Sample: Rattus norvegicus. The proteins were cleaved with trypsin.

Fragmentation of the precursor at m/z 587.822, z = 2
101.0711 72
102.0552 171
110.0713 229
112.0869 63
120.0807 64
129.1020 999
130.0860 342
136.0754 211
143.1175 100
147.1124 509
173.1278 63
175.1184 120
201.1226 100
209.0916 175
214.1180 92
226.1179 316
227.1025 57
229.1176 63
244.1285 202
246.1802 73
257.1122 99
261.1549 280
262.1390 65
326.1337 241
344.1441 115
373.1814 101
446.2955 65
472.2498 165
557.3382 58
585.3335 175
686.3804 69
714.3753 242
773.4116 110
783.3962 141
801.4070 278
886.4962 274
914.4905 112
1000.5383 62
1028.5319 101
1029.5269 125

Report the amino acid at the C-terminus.
That is lysine (K).

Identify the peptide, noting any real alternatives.
1. RSEVLESLNK (prob. 0.99)

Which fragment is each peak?
129.1020 y1-H2O+, 147.1124 y1+, 130.0860 y1-NH3+, 261.1549 y2+, 801.4070 b7+, 886.4962 a8+, 714.3753 b6+, 244.1285 y2-NH3+, 585.3335 b5+, 102.0552 immonium E, 472.2498 b4+, 783.3962 b7-H2O+, 1029.5269 b9+ 13C, 914.4905 b8+, 773.4116 a7+, 373.1814 b3+, 1028.5319 b9+, 201.1226 int SL, 686.3804 a6+, 173.1278 int SL-CO, 229.1176 int EV, 112.0869 immonium R-NH3, 1000.5383 a9+, 557.3382 a5+

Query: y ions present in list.
y1 and y2.

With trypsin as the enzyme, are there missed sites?
1, C-terminal to R1.

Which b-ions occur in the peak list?
b3, b4, b5, b6, b7, b8 and b9.

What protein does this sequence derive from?
Alpha-1-macroglobulin (A1m, Q63041), residues 1177 to 1186 (other genes whose proteins hold it: 1).